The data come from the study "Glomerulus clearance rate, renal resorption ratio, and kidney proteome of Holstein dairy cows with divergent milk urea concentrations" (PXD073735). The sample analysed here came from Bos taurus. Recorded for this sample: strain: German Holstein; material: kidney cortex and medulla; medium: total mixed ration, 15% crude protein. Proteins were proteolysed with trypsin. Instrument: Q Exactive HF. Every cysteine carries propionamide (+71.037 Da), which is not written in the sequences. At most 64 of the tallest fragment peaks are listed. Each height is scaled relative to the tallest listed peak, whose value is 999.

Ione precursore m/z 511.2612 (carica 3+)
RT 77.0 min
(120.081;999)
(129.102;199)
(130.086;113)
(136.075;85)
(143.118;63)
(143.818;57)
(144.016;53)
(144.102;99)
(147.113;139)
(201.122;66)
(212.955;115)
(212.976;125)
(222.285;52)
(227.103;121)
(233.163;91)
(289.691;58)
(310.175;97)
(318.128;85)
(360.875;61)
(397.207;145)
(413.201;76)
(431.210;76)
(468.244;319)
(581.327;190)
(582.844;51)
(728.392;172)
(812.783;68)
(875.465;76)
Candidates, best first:
* TTDLPEFFIASYK, confident, 99%
Calculated mass: 1530.7606 Da; Error: +0.8 ppm; Share of listed intensity explained: 75%; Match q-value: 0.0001; Protein: Tubulointerstitial nephritis antigen (TINAG, Q3SZI1); Taxon: Bos taurus; Observed mass: 1530.762 Da
Assignments:
ion	m/z
imm F	120.08
y1-H2O+	129.10
y1-NH3+	130.09
imm Y	136.08
y1+	147.11
internal PE	227.10
y2+	310.18
b3+	318.13
y3+	397.21
b4-H2O+	413.20
b4+	431.21
y4+	468.24
y5+	581.33
y6+	728.39
y7+	875.47